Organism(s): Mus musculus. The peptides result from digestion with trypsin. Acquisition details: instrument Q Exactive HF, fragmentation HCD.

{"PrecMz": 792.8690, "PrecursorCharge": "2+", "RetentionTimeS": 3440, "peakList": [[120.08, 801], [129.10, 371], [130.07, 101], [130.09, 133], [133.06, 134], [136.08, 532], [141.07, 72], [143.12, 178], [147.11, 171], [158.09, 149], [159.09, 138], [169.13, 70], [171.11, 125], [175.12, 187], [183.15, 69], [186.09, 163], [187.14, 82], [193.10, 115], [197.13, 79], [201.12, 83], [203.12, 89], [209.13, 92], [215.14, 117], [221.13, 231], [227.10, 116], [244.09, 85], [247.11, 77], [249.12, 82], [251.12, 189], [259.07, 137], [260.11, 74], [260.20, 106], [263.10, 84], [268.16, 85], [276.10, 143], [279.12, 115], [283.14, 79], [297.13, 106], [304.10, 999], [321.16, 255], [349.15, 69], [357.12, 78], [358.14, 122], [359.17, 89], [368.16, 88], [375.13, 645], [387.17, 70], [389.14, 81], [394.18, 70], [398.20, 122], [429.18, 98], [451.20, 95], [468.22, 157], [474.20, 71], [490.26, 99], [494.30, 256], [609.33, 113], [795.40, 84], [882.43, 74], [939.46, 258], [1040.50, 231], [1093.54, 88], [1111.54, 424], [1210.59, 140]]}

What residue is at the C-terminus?
The residue is lysine (K).

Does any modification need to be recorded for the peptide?
No, none.

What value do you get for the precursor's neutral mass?
1583.723 Da, found by subtracting 1.00728 from the m/z and multiplying the difference by 2.

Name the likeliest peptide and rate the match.
DGMAVATGSWDSFLK (prob. 99%)

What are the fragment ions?
F immonium	120.08
y1-H2O	129.10
y1-NH3	130.09
internal AV-CO	143.12
y1	147.11
W immonium	159.09
internal AV	171.11
internal GMA	260.11
y2	260.20
a3	276.10
b3	304.10
b4-H2O	357.12
internal GMAV	359.17
b4	375.13
internal SWD	389.14
b5	474.20
y4	494.30
y6	795.40
y7	882.43
y8	939.46
y9	1040.50
y10-H2O	1093.54
y10	1111.54

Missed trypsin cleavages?
Missed cleavages: none.

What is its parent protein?
Guanine nucleotide-binding protein G(I)/G(S)/G(T) subunit beta-2 (Gnb2, P62880), residues 323 to 337; the same sequence is also encoded elsewhere (other genes: 2).

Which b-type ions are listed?
b3, b4 and b5.